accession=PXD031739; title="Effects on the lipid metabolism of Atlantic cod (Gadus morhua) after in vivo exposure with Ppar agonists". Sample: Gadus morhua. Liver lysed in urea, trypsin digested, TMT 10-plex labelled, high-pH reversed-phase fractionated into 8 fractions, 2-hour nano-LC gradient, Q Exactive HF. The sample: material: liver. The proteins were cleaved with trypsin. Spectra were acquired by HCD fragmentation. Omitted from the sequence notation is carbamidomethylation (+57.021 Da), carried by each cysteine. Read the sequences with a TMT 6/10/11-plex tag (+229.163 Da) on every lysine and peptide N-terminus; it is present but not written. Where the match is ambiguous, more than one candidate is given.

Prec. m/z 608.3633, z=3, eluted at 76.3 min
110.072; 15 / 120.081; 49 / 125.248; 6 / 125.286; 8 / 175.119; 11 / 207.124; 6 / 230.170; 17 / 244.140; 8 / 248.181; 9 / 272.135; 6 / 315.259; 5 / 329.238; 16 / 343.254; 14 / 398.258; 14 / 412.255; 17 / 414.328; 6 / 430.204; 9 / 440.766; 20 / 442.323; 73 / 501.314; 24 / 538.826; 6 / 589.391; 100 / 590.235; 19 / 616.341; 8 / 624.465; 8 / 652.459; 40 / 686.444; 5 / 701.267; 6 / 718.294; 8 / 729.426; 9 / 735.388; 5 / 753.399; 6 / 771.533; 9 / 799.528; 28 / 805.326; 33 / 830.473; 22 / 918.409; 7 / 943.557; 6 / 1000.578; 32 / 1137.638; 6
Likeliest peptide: IVFPHGITLDLVNR
Assignment confidence: 99%
PTMs: only the fixed ones | Chemical formula: C82[13C]4H140N21[15N]O21 | Calculated monoisotopic mass: 1822.0668 Da | Mass error: +0.7 ppm | Explained intensity: 65% | Cleavages seen: 11 of 13 | From protein: Low density lipoprotein receptor-related protein 1Ab (LOC115543056, A0A8C5FGW0) | Position in protein: 367-380 | Taxon: Gadus morhua | Order not shown by the fragments: L11-N13
Peak annotations: b3 589.391 | b2 442.323 | F immonium 120.081 | y9 1000.578 | y4 501.314 | y7 830.473 | b6^2 440.766 | whole tag 230.170 | b5^2 412.255 | H immonium 110.072 | b1 343.254 | y1 175.119 | y6 729.426 | y5 616.341 | y8 943.557 | b8-18^2 538.826 | y2-17 272.135 | y10 1137.638 | a2 414.328 | b4 686.444 | a1 315.259